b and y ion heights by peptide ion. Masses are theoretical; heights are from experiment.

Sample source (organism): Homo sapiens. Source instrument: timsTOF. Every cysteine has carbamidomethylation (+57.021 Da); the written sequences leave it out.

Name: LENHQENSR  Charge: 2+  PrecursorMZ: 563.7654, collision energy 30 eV
357.18; 577 "b3"
376.19; 999 "y3"
505.24; 244 "y4"
622.29; 877 "b5"
633.30; 866 "y5"
751.34; 888 "b6"
770.35; 588 "y6"
884.40; 422 "y7"

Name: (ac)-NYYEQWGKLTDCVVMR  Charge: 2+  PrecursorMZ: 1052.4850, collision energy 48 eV
405.23; 709 "y3"
664.33; 658 "y5"
779.35; 418 "y6"
880.40; 205 "y7"
993.49; 999 "y8"

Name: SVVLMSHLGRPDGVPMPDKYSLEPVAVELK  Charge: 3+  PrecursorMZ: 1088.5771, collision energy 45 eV
260.20; 476 "y2"
286.18; 417 "b3"
389.24; 382 "y3"
488.31; 276 "y4"
530.30; 65 "b5"
559.34; 535 "y5"
589.33; 494 "b11²⁺"
646.84; 564 "b12²⁺"
688.40; 212 "y12²⁺"
724.89; 300 "b14²⁺"
754.39; 423 "b7"
755.47; 335 "y7"
794.44; 452 "y14²⁺"
838.93; 458 "b16²⁺"
867.48; 65 "b8"
884.51; 558 "y8"
908.48; 523 "y16²⁺"
944.97; 329 "b18²⁺"
986.53; 552 "y18²⁺"
1080.60; 341 "b10"
1084.62; 300 "y10"
1090.55; 576 "b20²⁺"
1092.57; 400 "y20²⁺"
1190.61; 999 "b22²⁺"
1199.13; 394 "y22²⁺"
1255.13; 382 "b23²⁺"
1255.67; 611 "y23²⁺"
1324.20; 176 "y24²⁺"
1375.78; 206 "y12"
1448.77; 435 "b14"

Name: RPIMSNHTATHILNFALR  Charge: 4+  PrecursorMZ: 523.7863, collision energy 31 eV
254.16; 102 "b2"
359.24; 262 "y3"
367.25; 409 "b3"
418.71; 195 "b7²⁺"
469.24; 422 "b8²⁺"
492.29; 213 "y8²⁺"
498.29; 164 "b4"
504.76; 298 "b9²⁺"
506.31; 284 "y4"
555.28; 404 "b10²⁺"
585.32; 329 "b5"
620.35; 750 "y5"
623.81; 253 "b11²⁺"
697.39; 222 "y12²⁺"
699.36; 835 "b6"
733.44; 999 "y6"
836.42; 226 "b7"
846.52; 413 "y7"
867.45; 218 "b15²⁺"
937.47; 111 "b8"
1084.63; 306 "y9"
1109.55; 115 "b10"

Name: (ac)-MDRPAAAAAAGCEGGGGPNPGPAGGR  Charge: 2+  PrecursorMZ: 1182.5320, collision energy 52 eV
445.19; 247 "b3"
611.33; 695 "y7"
684.31; 742 "b6"
822.42; 999 "y9"
1050.51; 590 "y13"

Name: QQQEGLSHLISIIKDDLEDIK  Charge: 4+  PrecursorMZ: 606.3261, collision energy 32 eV
260.20; 530 "y2"
488.25; 518 "y8²⁺"
617.35; 407 "y5"
644.85; 999 "y11²⁺"
701.40; 469 "y12²⁺"
732.38; 524 "y6"
757.94; 512 "y13²⁺"
847.40; 444 "y7"
975.50; 333 "y8"
1288.70; 234 "y11"

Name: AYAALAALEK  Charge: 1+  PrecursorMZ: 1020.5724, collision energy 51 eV
306.14; 473 "b3"
377.18; 999 "b4"
389.24; 389 "y3"
460.28; 442 "y4"
490.27; 679 "b5"
531.31; 511 "y5"
561.30; 839 "b6"
632.34; 839 "b7"
644.40; 549 "y6"
715.43; 259 "y7"
745.42; 84 "b8"
786.47; 389 "y8"
874.47; 480 "b9"
949.54; 359 "y9"

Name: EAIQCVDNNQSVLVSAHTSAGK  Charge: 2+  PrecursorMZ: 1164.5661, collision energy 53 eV
362.20; 440 "y4"
463.25; 689 "y5"
600.31; 430 "y6"
671.35; 450 "y7"
701.33; 270 "b6"
758.38; 999 "y8"
816.36; 659 "b7"
857.45; 280 "y9"
930.40; 270 "b8"
970.53; 230 "y10"
1069.60; 579 "y11"
1156.63; 609 "y12"
1172.50; 100 "b10"
1284.69; 450 "y13"
1358.60; 280 "b12"
1471.68; 230 "b13"
1512.78; 180 "y15"

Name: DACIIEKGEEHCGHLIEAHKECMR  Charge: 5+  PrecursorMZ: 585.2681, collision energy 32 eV
347.10; 502 "b3"
362.17; 798 "y5²⁺"
430.70; 597 "y6²⁺"
466.19; 733 "y3"
466.22; 999 "y7²⁺"
587.28; 798 "y9²⁺"
595.23; 993 "y4"
643.82; 508 "y10²⁺"
712.35; 349 "y11²⁺"
723.33; 680 "y5"
740.86; 455 "y12²⁺"
820.88; 154 "y13²⁺"
860.39; 431 "y6"
889.41; 349 "y14²⁺"
931.42; 118 "y7"
1018.45; 272 "y16²⁺"
1046.96; 384 "y17²⁺"
1060.47; 53 "y8"
1111.01; 639 "y18²⁺"
1173.55; 77 "y9"
1175.53; 142 "y19²⁺"
1286.63; 254 "y10"
1480.71; 65 "y12"

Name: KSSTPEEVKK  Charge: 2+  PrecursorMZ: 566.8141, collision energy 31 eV
374.28; 999 "y3"
630.31; 298 "b6"
729.41; 609 "y6"
759.35; 595 "b7"
830.46; 574 "y7"
858.42; 879 "b8"
917.49; 418 "y8"
1004.53; 418 "y9"

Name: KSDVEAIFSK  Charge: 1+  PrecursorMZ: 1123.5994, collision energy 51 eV
559.27; 756 "b5"
565.33; 999 "y5"
630.31; 702 "b6"
743.39; 783 "b7"
793.45; 122 "y7"
890.46; 932 "b8"
977.49; 675 "b9"